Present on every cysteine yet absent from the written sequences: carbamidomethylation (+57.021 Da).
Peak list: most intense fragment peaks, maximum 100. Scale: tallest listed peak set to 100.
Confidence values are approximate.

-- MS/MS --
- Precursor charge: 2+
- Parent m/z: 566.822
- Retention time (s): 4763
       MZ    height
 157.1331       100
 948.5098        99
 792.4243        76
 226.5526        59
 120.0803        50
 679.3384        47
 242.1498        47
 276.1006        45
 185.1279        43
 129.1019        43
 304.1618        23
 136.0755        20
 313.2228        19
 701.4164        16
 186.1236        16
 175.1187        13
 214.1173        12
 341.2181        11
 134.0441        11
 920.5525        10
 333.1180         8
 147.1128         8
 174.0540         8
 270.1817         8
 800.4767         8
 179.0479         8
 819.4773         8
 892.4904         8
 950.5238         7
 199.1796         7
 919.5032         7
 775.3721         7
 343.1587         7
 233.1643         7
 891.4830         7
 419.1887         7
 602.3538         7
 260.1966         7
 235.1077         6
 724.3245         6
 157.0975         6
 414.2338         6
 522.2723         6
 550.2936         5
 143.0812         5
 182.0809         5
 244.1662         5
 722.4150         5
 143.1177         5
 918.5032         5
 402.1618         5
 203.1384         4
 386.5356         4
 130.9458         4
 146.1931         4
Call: AIGVILFDRE
Posterior probability: 0.50
Also possible: ALGVILFDRE (prob. 0.50)
Assignments, taking the likeliest candidate:
* 120.0803 = imm. F
* 129.1019 = int GV-CO
* 157.0975 = int GV
* 157.1331 = a2
* 185.1279 = b2
* 242.1498 = b3
* 270.1817 = int IGV
* 304.1618 = y2
* 313.2228 = a4
* 341.2181 = b4
* 402.1618 = y3-NH3
* 419.1887 = y3
* 679.3384 = y5
* 792.4243 = y6
* 891.4830 = y7
* 892.4904 = y7 M+1
* 948.5098 = y8

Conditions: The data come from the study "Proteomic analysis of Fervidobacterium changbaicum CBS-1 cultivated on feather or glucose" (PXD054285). The sample was obtained from Fervidobacterium changbaicum. Recorded for this sample: strain: CBS-1; genome: CP026721. The proteins had been digested by trypsin. Mass spectrometer: Orbitrap Exploris 480.